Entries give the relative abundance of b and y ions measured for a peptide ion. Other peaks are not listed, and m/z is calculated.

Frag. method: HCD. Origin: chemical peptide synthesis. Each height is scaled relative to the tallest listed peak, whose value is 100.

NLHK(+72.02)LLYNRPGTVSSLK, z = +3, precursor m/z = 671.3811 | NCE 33
147.113 61 y1
228.134 9 b2
260.197 20 y2
347.229 8 y3
365.193 55 b3
434.261 17 y4
472.780 3 y9²⁺
529.801 7 y10²⁺
533.329 4 y5
565.309 30 b4
611.333 32 y11²⁺
612.846 6 b9²⁺
634.377 4 y6
661.372 6 b10²⁺
667.875 40 y12²⁺
678.393 18 b5
691.398 3 y7
724.417 77 y13²⁺
740.407 10 b12²⁺
788.451 27 y8
789.941 6 b13²⁺
791.477 14 b6
824.475 100 y14²⁺
833.457 10 b14²⁺
876.973 12 b15²⁺
893.005 67 y15²⁺
933.515 3 b16²⁺
949.547 3 y16²⁺
954.541 8 b7
1058.595 7 y10
1221.659 10 y11
1224.685 4 b9
1334.743 14 y12
1447.827 14 y13
1647.943 3 y14

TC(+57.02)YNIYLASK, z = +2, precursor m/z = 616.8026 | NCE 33
147.113 92 y1
234.145 33 y2
262.086 77 b2
305.182 31 y3
418.266 29 y4
539.192 13 b4
581.329 52 y5
694.413 25 y6
808.456 72 y7
971.520 100 y8

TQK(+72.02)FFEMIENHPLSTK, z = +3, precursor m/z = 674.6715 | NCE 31
147.113 100 y1
230.114 87 b2
248.160 24 y2
335.193 51 y3
398.719 42 y7²⁺
430.230 67 b3
448.277 5 y4
545.329 95 y5
585.303 18 y10²⁺
613.792 16 b9²⁺
649.824 8 y11²⁺
682.388 17 y6
723.358 41 y12²⁺
724.366 4 b5
739.343 15 b11²⁺
796.431 36 y7
796.893 52 y13²⁺
853.409 15 b6
896.951 27 y14²⁺
925.474 69 y8
1038.558 28 y9
1169.598 12 y10
1298.641 12 y11

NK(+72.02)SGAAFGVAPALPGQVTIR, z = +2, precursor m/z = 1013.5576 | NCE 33
175.119 60 y1
288.203 7 y2
315.166 12 b2
389.251 36 y3
459.220 18 b4
488.319 17 y4
530.257 100 b5
819.436 11 b17²⁺
904.452 6 b9
1051.626 20 y10

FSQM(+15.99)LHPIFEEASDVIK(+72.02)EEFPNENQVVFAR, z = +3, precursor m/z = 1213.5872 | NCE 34
175.119 16 y1
235.108 1 b2
246.156 9 y2
363.166 1 b3
393.224 22 y3
492.293 14 y4
510.202 2 b4
559.279 3 b9²⁺
587.304 8 y10²⁺
591.361 8 y5
623.286 1 b5
623.800 1 b10²⁺
660.838 3 y11²⁺
688.321 4 b11²⁺
719.420 4 y6
723.840 2 b12²⁺
760.345 10 b6
767.356 1 b13²⁺
824.869 11 b14²⁺
833.463 11 y7
857.397 2 b7
874.403 3 b15²⁺
962.505 6 y8
970.482 6 b8
1076.548 9 y9
1117.550 4 b9
1173.601 100 y10
1246.593 4 b10
1320.670 28 y11
1375.635 4 b11
1446.672 2 b12
1449.712 16 y12
1533.704 1 b13
1578.755 15 y13
1623.769 3 b27²⁺
1638.798 2 y27²⁺
1648.731 6 b14
1747.800 4 b15
1778.871 7 y14
1860.884 4 b16
1891.955 1 y15

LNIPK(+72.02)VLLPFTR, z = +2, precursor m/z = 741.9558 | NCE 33
175.119 3 y1
228.134 65 b2
276.167 1 y2
341.218 3 b3
423.235 1 y3
438.271 1 b4
520.288 26 y4
523.324 2 y8²⁺
571.850 55 y9²⁺
628.392 3 y10²⁺
633.372 14 y5
638.387 1 b5
737.456 1 b6
746.456 28 y6
845.524 32 y7
850.540 1 b7
963.624 1 b8
1045.641 14 y8
1142.693 100 y9
1255.777 5 y10

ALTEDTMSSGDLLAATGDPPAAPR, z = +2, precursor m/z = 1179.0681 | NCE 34
175.119 3 y1
185.128 2 b2
272.172 7 y2
286.176 2 b3
343.209 4 y3
414.246 1 y4
415.219 1 b4
511.299 2 y5
530.246 1 b5
608.352 100 y6
631.293 2 b6
723.378 1 y7
762.334 1 b7
780.400 1 y8
881.448 4 y9
952.485 6 y10
1023.522 8 y11
1108.446 1 b11
1136.606 4 y12
1221.530 1 b12
1249.690 3 y13
1364.717 1 y14
1421.738 4 y15
1508.770 4 y16
1595.802 5 y17
1726.843 1 y18
1827.891 1 y19

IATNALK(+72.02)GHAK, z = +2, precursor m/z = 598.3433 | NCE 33
147.113 13 y1
185.128 72 b2
218.150 21 y2
286.176 13 b3
355.209 17 y3
398.737 8 y7²⁺
400.219 7 b4
412.230 68 y4
455.759 14 y8²⁺
471.256 13 b5
506.283 36 y9²⁺
541.801 27 y10²⁺
612.346 82 y5
725.430 100 y6
796.468 73 y7
910.510 59 y8
1011.558 94 y9
1082.595 46 y10

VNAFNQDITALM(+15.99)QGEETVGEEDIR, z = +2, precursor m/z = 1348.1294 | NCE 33
175.119 23 y1
214.119 20 b2
285.156 36 b3
288.203 100 y2
403.230 13 y3
718.337 47 y6
817.405 20 y7
918.453 26 y8
1233.559 22 y11
1361.618 18 y12
1508.653 19 y13
1621.737 20 y14

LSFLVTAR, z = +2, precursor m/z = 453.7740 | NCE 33
175.119 100 y1
201.123 48 b2
246.156 13 y2
347.204 36 y3
348.192 16 b3
446.272 100 y4
559.356 91 y5
706.425 73 y6
793.457 88 y7